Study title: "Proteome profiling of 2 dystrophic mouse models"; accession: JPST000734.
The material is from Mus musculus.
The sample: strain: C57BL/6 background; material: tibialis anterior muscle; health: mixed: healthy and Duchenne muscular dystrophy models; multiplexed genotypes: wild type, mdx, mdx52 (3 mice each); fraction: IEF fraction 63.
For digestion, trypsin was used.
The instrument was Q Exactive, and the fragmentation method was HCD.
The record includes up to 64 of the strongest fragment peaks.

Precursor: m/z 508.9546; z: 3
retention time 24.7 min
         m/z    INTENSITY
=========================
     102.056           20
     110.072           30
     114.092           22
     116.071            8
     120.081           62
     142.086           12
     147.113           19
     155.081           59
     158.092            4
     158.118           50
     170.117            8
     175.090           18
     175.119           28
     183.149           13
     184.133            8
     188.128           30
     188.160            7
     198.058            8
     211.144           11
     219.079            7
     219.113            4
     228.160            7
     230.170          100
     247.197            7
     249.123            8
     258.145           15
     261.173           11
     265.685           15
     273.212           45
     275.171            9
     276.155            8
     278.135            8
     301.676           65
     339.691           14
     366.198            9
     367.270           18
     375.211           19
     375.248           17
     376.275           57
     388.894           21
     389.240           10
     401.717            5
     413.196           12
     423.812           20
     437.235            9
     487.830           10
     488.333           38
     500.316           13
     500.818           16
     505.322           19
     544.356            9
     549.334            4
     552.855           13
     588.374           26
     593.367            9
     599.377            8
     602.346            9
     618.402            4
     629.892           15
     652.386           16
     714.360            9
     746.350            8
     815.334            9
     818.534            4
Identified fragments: 102.056 = imm(E) | 120.081 = imm(F) | 230.170 = whole tag | 301.676 = b3(2+) | 366.198 = b4(2+) | 376.275 = y1 | 401.717 = b5(2+) | 437.235 = b6(2+) | 505.322 = y2 | 602.346 = b3 | 652.386 = y3 | 714.360 = b4-NH3
First choice: [+229.1629]-RTDEAAFQ[+0.9840]K[+229.1629]
P(correct): 98%
Calculated monoisotopic mass: 1523.8350 Da; Bond coverage: 6 of 8; Species: Mus musculus; Observed mass: 1523.842 Da